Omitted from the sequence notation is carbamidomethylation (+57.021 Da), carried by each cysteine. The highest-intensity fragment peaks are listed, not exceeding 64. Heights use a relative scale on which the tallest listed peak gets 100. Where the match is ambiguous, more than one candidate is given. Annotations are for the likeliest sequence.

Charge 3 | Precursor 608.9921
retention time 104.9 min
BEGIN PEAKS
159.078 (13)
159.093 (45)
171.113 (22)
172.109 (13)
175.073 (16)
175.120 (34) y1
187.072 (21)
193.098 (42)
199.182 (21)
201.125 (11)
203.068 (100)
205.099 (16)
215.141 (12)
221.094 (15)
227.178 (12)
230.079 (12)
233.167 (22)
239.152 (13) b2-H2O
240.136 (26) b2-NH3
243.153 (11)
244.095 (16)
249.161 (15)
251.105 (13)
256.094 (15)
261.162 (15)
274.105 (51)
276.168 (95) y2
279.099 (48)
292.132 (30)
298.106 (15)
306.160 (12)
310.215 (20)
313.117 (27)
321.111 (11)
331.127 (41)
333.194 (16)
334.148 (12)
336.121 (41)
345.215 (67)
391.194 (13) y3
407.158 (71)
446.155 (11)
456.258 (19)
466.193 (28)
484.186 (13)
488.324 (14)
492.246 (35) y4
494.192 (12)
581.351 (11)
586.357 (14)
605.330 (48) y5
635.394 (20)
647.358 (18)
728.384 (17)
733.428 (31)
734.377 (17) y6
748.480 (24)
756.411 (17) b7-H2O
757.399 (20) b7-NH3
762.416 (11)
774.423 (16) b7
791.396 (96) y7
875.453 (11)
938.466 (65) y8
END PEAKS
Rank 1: QKPGISYLFGELTDTR
Estimated confidence: 99%
Formula: C82H129N21O26 | Monoisotopic mass: 1823.9418 Da | Precursor error: +7.0 ppm | Share of listed intensity explained: 29% | Bond coverage: 9 of 15 | Protein: Nucleoporin Ndc1 (A0A8R2QS19) | Position in protein: 386-401

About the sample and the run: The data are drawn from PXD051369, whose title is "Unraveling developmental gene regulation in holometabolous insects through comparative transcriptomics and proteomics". Species sampled: Bombyx mori. Sample details: material: whole animal; time: egg, freshly laid (white); stage: egg. The digestion used trypsin. Mass spectrometer: Orbitrap Exploris 480. Fragmentation method: HCD.